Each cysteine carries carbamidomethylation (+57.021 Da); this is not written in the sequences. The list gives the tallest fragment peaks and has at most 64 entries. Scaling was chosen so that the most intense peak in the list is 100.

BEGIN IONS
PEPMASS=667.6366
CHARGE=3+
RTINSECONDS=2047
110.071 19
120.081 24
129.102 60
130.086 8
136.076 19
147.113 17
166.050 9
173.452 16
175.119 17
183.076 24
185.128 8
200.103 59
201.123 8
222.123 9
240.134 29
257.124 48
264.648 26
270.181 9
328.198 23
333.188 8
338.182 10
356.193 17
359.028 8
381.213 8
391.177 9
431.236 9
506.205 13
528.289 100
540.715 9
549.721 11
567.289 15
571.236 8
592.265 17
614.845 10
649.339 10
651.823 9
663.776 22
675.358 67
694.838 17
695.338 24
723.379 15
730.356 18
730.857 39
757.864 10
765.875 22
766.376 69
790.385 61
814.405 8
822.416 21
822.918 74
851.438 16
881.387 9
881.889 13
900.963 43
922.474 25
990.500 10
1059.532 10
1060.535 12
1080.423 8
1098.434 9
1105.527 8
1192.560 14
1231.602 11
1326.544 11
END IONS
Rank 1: (pyro)-QKTDDTHSDSIDFPQQR
Reliability: firm
Modifications: cyclisation to pyroglutamate on the N-terminus
Formula: C83H125N25O33
Monoisotopic mass: 1999.8872 Da
Species: Sulfurospirillum multivorans
Observed mass: 1999.888 Da
Order not shown by the fragments: Q1-K2, T3-D5, T6-H7
Marked peaks:
- 110.071: H immonium
- 120.081: F immonium
- 175.119: y1
- 222.123: b2-H2O
- 240.134: b2
- 264.648: y4 2+
- 338.182: y5 2+
- 431.236: y3
- 506.205: b9 2+
- 528.289: y4
- 540.715: b10-H2O 2+
- 549.721: b10 2+
- 571.236: b5
- 663.776: b12 2+
- 675.358: y5
- 790.385: y6
- 881.387: y15 2+
- 881.889: y15 2+ iso1
- 990.500: y8
- 1080.423: b10-H2O
- 1098.434: b10
- 1105.527: y9
- 1192.560: y10
- 1326.544: b12

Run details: Species listed for the study: Sulfurospirillum multivorans and Sulfurospirillum cavolei NBRC 109482. The sample: material: cells; extract: crude extract, short SDS gel cleanup. Enzyme used for proteolysis: trypsin. Fragmentation was carried out by HCD, with Orbitrap Fusion as the instrument.